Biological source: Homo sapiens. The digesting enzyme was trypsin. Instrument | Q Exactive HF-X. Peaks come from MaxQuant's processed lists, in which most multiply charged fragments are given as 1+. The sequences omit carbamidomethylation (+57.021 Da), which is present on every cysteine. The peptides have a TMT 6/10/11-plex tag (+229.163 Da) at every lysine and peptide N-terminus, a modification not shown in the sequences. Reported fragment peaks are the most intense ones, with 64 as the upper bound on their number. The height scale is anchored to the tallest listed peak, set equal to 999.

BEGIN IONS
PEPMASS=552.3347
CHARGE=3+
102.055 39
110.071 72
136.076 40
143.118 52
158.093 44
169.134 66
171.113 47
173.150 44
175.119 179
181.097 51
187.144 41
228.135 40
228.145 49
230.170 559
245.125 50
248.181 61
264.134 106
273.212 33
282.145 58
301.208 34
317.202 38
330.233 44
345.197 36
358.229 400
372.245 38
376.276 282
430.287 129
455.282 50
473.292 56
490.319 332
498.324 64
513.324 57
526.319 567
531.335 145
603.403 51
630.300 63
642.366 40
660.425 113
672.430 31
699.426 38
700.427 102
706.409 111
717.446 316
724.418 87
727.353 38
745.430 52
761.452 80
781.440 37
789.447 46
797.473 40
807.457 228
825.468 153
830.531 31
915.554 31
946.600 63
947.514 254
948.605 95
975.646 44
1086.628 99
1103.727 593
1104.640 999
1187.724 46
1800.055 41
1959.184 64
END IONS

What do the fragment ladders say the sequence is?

The uncharged mass of the precursor at m/z 552.3347 (3+) is 1653.982 Da.

The y series is read from the C-terminus and starts from water plus a proton (19.018):
y1 376.276: +357.258 = K(+229.16)
y2 490.319: +114.043 = N
y3 603.403: +113.084 = L/I
y4 660.425: +57.022 = G
y5 717.446: +57.021 = G
y6 830.531: +113.085 = L/I
Remainder from the last y ion to MH+: 824.46 = an unresolved gap

Here is the b series, read from the N-terminus and starting from a proton (1.007):
b1 358.229: +357.222 = Q with the terminal +229.16
b2 455.282: +97.053 = P
b3 526.319: +71.037 = A
b5 724.418: +198.099 = possibly P + T (order not shown)
b6 825.468: +101.050 = T

What the steps support is QPA[198.099 Da]TLGGLNK; they leave the rest open. Mass does not tell L from I, so L stands for either.

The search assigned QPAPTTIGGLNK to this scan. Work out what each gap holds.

198.099: PT, 198.100 by calculation
Peptide mass: 1653.982 Da (calculated).

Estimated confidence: confident, 99%
Interpreted peaks: 228.135 [IGG internal] | 230.170 [cleaved tag] | 330.233 [a1] | 358.229 [b1] | 376.276 [y1] | 455.282 [b2] | 473.292 [y2-NH3] | 490.319 [y2] | 498.324 [a3] | 526.319 [b3] | 603.403 [y3] | 660.425 [y4] | 706.409 [b5-H2O] | 717.446 [y5] | 724.418 [b5] | 797.473 [a6] | 807.457 [b6-H2O] | 825.468 [b6] | 830.531 [y6]